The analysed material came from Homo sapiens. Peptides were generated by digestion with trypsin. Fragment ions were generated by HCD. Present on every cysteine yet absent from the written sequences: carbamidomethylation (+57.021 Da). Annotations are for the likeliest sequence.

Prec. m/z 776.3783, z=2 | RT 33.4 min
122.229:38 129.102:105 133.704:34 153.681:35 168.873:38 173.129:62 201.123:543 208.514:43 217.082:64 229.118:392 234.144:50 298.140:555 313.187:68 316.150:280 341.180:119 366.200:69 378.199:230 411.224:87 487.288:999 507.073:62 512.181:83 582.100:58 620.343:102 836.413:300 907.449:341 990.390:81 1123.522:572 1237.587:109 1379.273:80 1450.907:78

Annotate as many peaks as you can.
129.102,y1-H2O+
201.123,a2+
217.082,internal SE
229.118,b2+
234.144,y2+
298.140,b3-H2O+
316.150,b3+
378.199,y4+
411.224,b4-H2O+
620.343,y6+
836.413,y8+
907.449,y9+
1123.522,y11+

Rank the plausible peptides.
DLSLSEASENKGSSK - 99%

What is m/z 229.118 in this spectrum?
m/z 229.118 is b2+: the first 2 residues (DL), charge 1+.

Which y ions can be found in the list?
y2, y4, y6, y8, y9 and y11.

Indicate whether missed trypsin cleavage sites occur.
Uncut after K11; total 1.

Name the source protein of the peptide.
Matrix extracellular phosphoglycoprotein (MEPE, Q9NQ76), residues 71 to 85.